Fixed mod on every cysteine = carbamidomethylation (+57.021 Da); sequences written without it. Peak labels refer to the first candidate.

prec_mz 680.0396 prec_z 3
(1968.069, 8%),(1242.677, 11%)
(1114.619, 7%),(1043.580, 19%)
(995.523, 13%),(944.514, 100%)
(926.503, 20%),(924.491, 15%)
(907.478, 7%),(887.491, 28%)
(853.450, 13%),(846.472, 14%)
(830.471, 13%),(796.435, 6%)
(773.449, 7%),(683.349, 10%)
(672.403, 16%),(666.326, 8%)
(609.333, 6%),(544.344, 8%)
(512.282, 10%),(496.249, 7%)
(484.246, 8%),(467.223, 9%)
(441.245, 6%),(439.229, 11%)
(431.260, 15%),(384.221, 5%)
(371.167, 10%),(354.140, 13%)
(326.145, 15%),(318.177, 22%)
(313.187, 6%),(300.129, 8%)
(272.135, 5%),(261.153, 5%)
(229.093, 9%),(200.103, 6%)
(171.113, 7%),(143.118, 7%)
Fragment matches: y2 261.15, y3 318.18, y4 431.26, y5 544.34, y7 672.40, y8 773.45, y9 830.47, y10 887.49, y11 944.51, y12 1043.58, y13 1114.62, y15 1242.68, b3 229.09, b4 300.13, b5 371.17, b6 484.25, b9 683.35, b10 796.44, b11 853.45, b12 924.49, b13 995.52, y11-18 926.50, b5-17 354.14, b6-17 467.22, a4 272.14, int(LG-28) 143.12, int(LG) 171.11, int(GAA) 200.10, int(AALG) 313.19
Potential peptides:
1. GGNAALGAAIGAAVGGGTGALIGNK	0.99
Mods: none
Precursor error: +0.1 ppm
Intensity explained: 81%
Residues whose order the peaks leave open: G1-N3, G7-A9, G19-A20, N24-K25

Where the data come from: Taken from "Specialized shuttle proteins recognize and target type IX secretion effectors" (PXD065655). The biological source of the sample is Flavobacterium johnsoniae. Sample details: strain: CJ1827 (streptomycin-resistant derivative of ATCC 17061); material: cell lysate; medium: Casitone Yeast Extract (CYE); extract: anti-GFP co-immunoprecipitation after DSSO cross-linking. The proteins underwent trypsin digestion. The spectra were recorded on Q Exactive Plus. Processing: isotope clusters collapsed and converted to charge 1; other peaks left as measured.